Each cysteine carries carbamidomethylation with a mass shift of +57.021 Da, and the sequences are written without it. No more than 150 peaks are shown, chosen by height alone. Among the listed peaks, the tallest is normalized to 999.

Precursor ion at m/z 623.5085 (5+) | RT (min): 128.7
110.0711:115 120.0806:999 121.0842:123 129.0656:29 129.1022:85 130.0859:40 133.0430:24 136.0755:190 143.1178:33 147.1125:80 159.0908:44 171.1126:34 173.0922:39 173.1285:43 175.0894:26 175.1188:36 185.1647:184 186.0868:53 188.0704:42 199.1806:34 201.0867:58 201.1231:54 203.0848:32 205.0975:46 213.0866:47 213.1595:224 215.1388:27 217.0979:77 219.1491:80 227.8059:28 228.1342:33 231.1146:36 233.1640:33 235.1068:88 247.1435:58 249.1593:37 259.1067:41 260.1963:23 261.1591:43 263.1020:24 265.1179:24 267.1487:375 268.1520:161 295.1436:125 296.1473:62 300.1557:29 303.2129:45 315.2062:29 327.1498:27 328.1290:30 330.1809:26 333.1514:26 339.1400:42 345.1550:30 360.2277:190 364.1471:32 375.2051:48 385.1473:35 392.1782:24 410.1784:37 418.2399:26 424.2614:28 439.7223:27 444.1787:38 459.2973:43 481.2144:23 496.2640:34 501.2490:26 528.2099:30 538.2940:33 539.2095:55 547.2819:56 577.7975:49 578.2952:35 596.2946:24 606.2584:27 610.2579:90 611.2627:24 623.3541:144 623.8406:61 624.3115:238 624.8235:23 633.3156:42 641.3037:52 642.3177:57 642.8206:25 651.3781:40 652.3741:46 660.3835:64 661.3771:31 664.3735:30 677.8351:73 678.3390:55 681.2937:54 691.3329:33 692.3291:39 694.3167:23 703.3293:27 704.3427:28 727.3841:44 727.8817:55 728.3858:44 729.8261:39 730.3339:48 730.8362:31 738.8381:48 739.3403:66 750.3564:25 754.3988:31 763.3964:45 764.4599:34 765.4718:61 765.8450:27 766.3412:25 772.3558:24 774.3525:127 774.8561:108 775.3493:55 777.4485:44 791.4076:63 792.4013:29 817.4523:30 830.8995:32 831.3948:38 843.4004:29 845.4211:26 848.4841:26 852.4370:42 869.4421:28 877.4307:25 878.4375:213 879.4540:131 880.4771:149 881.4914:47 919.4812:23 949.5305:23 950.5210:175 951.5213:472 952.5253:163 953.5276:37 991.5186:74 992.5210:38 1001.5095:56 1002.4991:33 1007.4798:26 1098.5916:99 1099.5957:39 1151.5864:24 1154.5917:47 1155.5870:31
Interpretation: SNHAEAAQCLVHSAALVAEYLSMLEDRK
Estimated confidence: almost certain, 99%
Mods: only the fixed ones | Formula: C132H213N39O44S2 | Monoisotopic mass: 3112.5070 Da | Precursor mass error: -0.3 ppm | Matched intensity: 25% | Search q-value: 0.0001 | Protein match: Dedicator of cytokinesis protein 7 (Dock7, Q8R1A4) | Species: Mus musculus | Neutral mass: 3112.506 Da | Residues the ladder does not order: S1-H3, E5-A6, Q8-A14, M23-L24
What each peak is: {"878.4375": "y7", "136.0755": "imm(Y)", "774.3525": "b15^2", "110.0711": "imm(H)", "774.8561": "b15^2 M+1", "610.2579": "b6", "129.1022": "y1-18", "147.1125": "y1", "991.5186": "y8", "677.8351": "y11^2", "739.3403": "b14^2 M+1", "791.4076": "y6", "642.3177": "y10^2", "547.2819": "y4", "678.3390": "y11^2 M+1", "681.2937": "b7", "577.7975": "y9^2", "738.8381": "b14^2", "730.3339": "b14-18^2 M+1", "1154.5917": "y9", "303.2129": "y2", "339.1400": "b3", "633.3156": "y10-18^2", "130.0859": "y1-17", "729.8261": "b14-18^2", "831.3948": "b16^2 M+1", "992.5210": "y8 M+1", "410.1784": "b4", "578.2952": "y9^2 M+1", "496.2640": "y8^2", "364.1471": "int AEY", "830.8995": "b16^2", "730.8362": "b14-18^2 M+2", "1155.5870": "y9 M+1", "300.1557": "int VAE", "439.7223": "y7^2", "765.8450": "b15-17^2", "501.2490": "int QCLV", "418.2399": "y3", "766.3412": "b15-17^2 M+1", "642.8206": "y10^2 M+1", "133.0430": "imm(C(cam))", "611.2627": "b6 M+1", "694.3167": "b13-18^2"}

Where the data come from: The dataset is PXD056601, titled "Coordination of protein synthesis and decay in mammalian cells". Sample: Mus musculus. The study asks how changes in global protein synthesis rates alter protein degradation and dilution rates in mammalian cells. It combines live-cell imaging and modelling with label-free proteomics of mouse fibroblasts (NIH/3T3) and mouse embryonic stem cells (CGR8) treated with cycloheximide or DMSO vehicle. The protease here was trypsin. Fragmentation: HCD; instrument: Orbitrap Exploris 480.